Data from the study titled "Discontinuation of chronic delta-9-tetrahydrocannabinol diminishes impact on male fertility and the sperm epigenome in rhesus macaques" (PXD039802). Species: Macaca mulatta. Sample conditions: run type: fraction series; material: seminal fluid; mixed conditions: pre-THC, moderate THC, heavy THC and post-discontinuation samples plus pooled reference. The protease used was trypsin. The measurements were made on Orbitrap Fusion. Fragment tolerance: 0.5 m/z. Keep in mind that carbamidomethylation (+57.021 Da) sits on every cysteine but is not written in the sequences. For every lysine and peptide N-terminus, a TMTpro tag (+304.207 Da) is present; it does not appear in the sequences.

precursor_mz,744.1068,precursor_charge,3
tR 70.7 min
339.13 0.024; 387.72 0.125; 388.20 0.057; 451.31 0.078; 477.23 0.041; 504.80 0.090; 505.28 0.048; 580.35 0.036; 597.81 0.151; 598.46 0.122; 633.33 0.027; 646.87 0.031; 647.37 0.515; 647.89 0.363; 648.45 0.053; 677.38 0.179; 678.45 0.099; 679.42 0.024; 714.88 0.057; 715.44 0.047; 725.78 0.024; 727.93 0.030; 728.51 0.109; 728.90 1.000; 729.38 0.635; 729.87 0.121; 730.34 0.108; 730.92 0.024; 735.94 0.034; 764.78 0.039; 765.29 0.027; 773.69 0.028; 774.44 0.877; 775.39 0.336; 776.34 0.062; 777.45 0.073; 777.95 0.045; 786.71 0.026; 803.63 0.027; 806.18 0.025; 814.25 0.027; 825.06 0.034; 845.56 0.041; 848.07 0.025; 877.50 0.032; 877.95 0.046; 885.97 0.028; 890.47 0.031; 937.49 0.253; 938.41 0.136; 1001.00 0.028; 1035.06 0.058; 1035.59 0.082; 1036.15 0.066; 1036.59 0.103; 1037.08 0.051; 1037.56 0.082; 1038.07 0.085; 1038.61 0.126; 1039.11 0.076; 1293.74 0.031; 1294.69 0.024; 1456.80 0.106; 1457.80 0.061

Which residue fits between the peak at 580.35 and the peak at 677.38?
The spacing comes out at 97.03. That corresponds to proline (P), residue mass 97.05.

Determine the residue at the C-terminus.
Lysine, symbol K.

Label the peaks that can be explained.
  451.31 y1
  580.35 y2
  677.38 y3
  774.44 y4
  387.72 y4^2
  937.49 y5
  1036.59 y6
  877.50 y9^2
  477.23 b2
  504.80 b4^2
  597.81 b5^2
  1293.74 b6
  647.37 b6^2
  1456.80 b7
  728.90 b7^2
  777.45 b8^2
  890.47 b10^2
  678.45 y3+i
  775.39 y4+i
  938.41 y5+i
  1294.69 b6+i
  1457.80 b7+i

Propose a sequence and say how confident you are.
1. GDKVWVYPPEK	99%

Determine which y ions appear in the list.
y1, y2, y3, y4, y5, y6 and y9.

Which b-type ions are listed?
b2, b4, b5, b6, b7, b8 and b10.